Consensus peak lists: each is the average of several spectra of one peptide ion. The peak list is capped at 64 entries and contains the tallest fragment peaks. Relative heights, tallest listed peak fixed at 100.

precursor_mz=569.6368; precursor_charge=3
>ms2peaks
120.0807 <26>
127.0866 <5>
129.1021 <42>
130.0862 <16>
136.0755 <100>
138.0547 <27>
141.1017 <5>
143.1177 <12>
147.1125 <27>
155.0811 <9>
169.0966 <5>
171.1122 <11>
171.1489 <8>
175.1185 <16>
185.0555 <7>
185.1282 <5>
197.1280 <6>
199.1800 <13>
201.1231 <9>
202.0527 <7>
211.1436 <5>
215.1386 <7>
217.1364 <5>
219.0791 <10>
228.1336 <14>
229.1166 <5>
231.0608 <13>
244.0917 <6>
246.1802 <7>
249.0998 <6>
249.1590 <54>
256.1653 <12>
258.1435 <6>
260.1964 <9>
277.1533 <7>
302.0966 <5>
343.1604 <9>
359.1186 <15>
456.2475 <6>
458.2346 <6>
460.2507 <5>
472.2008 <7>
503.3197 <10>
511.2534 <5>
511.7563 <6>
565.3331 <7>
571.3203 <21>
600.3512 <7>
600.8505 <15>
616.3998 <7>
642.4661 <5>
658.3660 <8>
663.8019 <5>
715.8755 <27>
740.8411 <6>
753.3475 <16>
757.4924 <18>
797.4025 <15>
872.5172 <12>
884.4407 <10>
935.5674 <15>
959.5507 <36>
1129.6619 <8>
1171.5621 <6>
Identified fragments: 136.0755 [imm Y], 249.1590 [a2+], 129.1021 [y1-H2O+], 959.5507 [y8+], 147.1125 [y1+], 715.8755 [y13++], 757.4924 [y6+], 130.0862 [y1-NH3+], 600.8505 [y11++], 359.1186 [int(N[Deamidated]DAG)], 797.4025 [y14++], 231.0608 [int(N[Deamidated]D)], 143.1177 [int(GI-CO)], 872.5172 [y7+], 171.1122 [int(GI)], 260.1964 [y2+], 201.1231 [int(IS)], 658.3660 [y12++], 1129.6619 [y10+], 565.3331 [y10++], 277.1533 [b2+], 244.0917 [int(DAG)], 258.1435 [int(GIS)], 642.4661 [y5+], 302.0966 [int(N[Deamidated]DA)]
Leading candidate: LYN[Deamidated]DAGISN[Deamidated]DRILIK
Conf.: very high
Alternatives: n/a
Modifications: deamidation on N3 and deamidation on N9
Molecular formula: C75H123N19O26
Monoisotopic mass: 1705.8887 Da
Matched intensity: 58%
Protein's organism: Escherichia coli
Order taken from the database: G6-I7, R11-L13

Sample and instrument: The sample derives from Escherichia coli. Precursor fragmentation: HCD.